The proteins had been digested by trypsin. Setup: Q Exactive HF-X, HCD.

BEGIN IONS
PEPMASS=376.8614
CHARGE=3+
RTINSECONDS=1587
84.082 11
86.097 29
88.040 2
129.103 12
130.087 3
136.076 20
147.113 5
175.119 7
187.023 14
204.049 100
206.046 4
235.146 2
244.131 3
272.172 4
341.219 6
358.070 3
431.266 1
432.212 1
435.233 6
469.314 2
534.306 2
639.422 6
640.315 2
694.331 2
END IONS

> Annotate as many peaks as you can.
175.119 → y1
272.172 → y2
435.233 → y3
534.306 → y4
244.131 → b2
432.212 → b4
694.331 → b6
84.082 → imm(K-NH3)
88.040 → imm(D)
136.076 → imm(Y)

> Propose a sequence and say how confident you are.
KDSTYVYPR, probability 0.99